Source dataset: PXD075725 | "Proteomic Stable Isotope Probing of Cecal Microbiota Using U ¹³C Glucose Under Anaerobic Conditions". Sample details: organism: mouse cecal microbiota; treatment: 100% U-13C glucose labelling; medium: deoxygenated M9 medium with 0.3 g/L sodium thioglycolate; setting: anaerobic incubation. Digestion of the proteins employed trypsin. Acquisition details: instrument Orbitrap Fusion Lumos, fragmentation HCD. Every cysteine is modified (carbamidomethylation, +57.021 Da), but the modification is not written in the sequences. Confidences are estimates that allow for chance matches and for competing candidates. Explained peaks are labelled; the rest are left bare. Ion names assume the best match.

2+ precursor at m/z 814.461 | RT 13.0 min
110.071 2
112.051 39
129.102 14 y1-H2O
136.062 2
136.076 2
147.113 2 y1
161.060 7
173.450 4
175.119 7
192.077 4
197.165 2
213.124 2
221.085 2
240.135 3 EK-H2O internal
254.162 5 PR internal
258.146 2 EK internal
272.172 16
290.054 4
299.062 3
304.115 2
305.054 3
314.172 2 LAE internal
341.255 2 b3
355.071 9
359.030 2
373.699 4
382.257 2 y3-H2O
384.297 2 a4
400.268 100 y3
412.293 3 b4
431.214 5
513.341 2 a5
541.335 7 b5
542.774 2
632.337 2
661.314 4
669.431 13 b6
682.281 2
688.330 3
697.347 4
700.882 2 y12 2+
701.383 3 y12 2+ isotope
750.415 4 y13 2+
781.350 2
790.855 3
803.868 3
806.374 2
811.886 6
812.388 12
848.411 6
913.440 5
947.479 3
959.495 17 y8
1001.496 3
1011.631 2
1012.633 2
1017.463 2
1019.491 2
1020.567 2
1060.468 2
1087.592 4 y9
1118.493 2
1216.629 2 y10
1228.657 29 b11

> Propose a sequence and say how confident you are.
KVLAEKPAEFDPRK
Estimated probability: 99%

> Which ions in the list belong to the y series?
y1, y3, y8, y9, y10, y12 and y13.